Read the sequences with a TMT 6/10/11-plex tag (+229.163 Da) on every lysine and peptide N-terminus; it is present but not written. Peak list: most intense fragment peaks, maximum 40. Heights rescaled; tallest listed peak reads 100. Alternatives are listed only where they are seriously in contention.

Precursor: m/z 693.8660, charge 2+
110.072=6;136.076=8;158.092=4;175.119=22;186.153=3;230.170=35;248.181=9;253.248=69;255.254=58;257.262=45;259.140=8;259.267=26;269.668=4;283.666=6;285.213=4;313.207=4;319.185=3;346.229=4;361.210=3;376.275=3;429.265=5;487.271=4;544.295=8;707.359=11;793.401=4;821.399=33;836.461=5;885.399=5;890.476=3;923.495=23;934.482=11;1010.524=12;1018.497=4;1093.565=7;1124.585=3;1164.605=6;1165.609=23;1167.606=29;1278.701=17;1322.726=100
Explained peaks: y1 = 175.119 | y7 = 836.461 | y8 = 923.495 | y9 = 1010.524 | b6 = 885.399 | y1-NH3 = 158.092 | y2-NH3 = 259.140 | b3-CH4SO = 487.271 | b4-CH4SO = 544.295 | b5-CH4SO = 707.359 | b6-CH4SO = 821.399 | b7-CH4SO = 934.482 | b8-H2O = 1093.565 | imm. Y = 136.076 | tag ion = 230.170
Suggested sequence: M(+15.99)SSGYNILTR
P(correct): 90%
Mods: oxidation on M1; Formula: C56[13C]4H100N15[15N]O19S; Theoretical neutral mass: 1385.7176 Da; Share of listed intensity explained: 31%; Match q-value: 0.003; Observed mass: 1385.717 Da

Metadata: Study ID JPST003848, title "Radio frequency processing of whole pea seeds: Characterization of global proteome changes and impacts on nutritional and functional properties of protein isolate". Taxon: Lathyrus oleraceus subsp. oleraceus. Sample details: material: seed protein isolate. Proteolysis was carried out with trypsin. Acquisition was done on Q Exactive.